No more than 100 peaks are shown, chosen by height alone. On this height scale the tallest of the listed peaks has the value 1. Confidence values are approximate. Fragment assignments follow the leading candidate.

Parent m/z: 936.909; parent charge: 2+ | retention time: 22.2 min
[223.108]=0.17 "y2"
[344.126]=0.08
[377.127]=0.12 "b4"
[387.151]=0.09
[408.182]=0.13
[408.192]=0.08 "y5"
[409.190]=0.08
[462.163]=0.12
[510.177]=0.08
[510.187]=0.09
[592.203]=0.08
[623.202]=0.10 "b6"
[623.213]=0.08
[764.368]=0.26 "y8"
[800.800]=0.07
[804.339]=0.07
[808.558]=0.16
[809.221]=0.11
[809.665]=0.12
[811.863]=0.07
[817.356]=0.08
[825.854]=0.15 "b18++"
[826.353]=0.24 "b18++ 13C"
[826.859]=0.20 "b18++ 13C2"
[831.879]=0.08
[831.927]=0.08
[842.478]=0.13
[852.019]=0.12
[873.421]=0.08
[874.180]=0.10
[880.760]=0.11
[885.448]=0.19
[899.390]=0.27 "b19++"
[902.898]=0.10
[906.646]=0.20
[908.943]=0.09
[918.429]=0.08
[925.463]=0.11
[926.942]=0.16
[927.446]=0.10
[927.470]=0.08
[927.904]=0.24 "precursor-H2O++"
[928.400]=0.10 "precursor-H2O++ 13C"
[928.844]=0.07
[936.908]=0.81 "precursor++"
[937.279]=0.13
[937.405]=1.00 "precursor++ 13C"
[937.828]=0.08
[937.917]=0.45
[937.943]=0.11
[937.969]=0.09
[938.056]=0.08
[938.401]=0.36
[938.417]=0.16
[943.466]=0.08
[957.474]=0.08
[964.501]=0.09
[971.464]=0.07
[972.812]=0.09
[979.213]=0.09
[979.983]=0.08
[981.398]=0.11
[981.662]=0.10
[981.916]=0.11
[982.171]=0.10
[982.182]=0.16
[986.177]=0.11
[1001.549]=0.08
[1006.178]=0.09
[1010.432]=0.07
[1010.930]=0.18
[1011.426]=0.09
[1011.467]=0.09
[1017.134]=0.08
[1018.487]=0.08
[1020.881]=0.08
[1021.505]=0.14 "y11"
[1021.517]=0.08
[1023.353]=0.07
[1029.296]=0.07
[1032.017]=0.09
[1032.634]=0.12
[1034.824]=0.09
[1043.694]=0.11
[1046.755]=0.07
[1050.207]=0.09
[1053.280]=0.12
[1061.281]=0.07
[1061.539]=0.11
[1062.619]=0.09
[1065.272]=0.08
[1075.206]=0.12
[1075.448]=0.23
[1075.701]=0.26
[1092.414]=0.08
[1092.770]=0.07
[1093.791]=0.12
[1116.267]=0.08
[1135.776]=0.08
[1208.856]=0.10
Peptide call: SSDSMDTGAGSIREAGGAFG (probable)
Modifications: none | Explained intensity: 29% | Protein: ATPase inhibitor, mitochondrial (Atp5if1, O35143) | Protein's organism: Mus musculus | Order not fixed by the main ion series: S1-S4, M5-D6, T7-A9, G10-I12, R13-A15, G16-A18

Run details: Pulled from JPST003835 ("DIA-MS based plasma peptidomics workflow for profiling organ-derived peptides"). Sample from Mus musculus. Endogenous peptide extraction from mouse plasma (6 µL equivalent) and organs (400 µg equivalent); timsTOF HT LC-MS with DDA and DIA acquisition; some liver DDA runs compare precursor charge ranges 1-5 and 2-5. Recorded for this sample: material: pancreas; extract: endogenous peptide extract. Protease: none. Acquired on timsTOF HT.